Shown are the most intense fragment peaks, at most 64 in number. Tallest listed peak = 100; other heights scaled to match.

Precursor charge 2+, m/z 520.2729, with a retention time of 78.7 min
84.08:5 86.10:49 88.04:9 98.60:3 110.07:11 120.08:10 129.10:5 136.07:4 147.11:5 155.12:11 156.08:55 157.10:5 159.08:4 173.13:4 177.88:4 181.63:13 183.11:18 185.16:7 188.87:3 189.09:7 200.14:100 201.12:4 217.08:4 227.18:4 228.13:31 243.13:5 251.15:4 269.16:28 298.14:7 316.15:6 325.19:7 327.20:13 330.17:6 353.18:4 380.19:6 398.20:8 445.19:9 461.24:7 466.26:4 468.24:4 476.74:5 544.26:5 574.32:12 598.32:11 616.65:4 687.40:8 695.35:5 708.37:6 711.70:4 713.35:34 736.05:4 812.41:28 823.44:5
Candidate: NLVDSLELH 0.99
Modifications: none; Formula: C45H74N12O16; Calculated mass: 1038.5346 Da; Precursor error: -3.2 ppm; Explained intensity: 71%; Bond coverage: 6 of 8; Measured neutral mass: 1038.531 Da; Order not fixed by the main ion series: N1-L2, S5-L6
Fragment assignments:
84.08 5 ?
86.10 49 imm(L/I)
88.04 9 imm(D)
98.60 3 ?
110.07 11 imm(H)
120.08 10 ?
129.10 5 ?
136.07 4 ?
147.11 5 ?
155.12 11 ?
156.08 55 y1
157.10 5 ?
159.08 4 ?
173.13 4 ?
177.88 4 ?
181.63 13 ?
183.11 18 int(SL-H2O)
185.16 7 ?
188.87 3 ?
189.09 7 ?
200.14 100 a2
201.12 4 int(SL)
217.08 4 ?
227.18 4 ?
228.13 31 b2
243.13 5 int(LE)
251.15 4 y2-H2O
269.16 28 y2
298.14 7 int(DSL-H2O)
316.15 6 int(DSL)
325.19 7 ?
327.20 13 b3
330.17 6 int(SLE)
353.18 4 ?
380.19 6 y3-H2O
398.20 8 y3
445.19 9 int(DSLE)
461.24 7 ?
466.26 4 ?
468.24 4 ?
476.74 5 ?
544.26 5 ?
574.32 12 ?
598.32 11 y5
616.65 4 ?
687.40 8 ?
695.35 5 ?
708.37 6 ?
711.70 4 ?
713.35 34 y6
736.05 4 ?
812.41 28 y7
823.44 5 ?

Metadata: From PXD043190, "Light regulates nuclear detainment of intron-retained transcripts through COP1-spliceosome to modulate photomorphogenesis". Source organism: Arabidopsis thaliana. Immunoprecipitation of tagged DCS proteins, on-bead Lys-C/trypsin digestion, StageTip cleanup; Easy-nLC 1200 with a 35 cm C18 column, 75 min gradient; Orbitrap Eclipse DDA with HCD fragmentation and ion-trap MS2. Sample conditions: genotype: DCS2 overexpression (YFP tag); treatment: immunoprecipitation bait DCS2 (YFP tag). The digestion used trypsin. The fragments were produced by HCD.